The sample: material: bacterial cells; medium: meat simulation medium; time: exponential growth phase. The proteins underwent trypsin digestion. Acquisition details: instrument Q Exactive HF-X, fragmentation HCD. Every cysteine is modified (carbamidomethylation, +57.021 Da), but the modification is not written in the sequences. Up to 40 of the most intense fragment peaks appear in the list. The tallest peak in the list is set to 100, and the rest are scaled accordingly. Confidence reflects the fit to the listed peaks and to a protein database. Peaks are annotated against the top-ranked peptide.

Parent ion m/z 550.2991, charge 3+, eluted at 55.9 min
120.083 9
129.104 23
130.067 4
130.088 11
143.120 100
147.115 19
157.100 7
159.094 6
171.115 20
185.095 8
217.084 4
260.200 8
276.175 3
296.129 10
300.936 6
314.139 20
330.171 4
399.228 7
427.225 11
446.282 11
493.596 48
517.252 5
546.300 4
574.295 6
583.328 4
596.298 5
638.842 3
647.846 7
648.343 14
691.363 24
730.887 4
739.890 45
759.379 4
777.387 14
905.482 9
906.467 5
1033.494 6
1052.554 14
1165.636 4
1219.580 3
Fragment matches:
147.115,y_1 +K
260.200,y_2 +L
446.282,y_3 +W
648.343,y_5 +SD
777.387,y_6 +E
905.482,y_7 +K
1052.554,y_8 +F
1165.636,y_9 +I
583.328,y_9++
647.846,y_10++ +E
691.363,y_11++ +S
739.890,y_12++ +P
493.596,y_12+++
171.115,b_2 +GL
129.104,y_1-H2O
130.088,y_1-NH3
759.379,y_6-H2O
638.842,y_10-H2O++
730.887,y_12-H2O++
143.120,a_2
157.100,int. PS-CO
185.095,int. PS
217.084,int. SE
276.175,int. FK
296.129,int. PSE-H2O
314.139,int. PSE
330.171,int. SEI
427.225,int. LPSE
574.295,int. PSEIF
120.083,imm(F)
159.094,imm(W)
Best match: GLPSEIFKESDWLK (very high, 99%)
Bonds covered: 11 of 13
Neutral mass: 1647.875 Da
Stretches of unproven order: G1-L2, S10-D11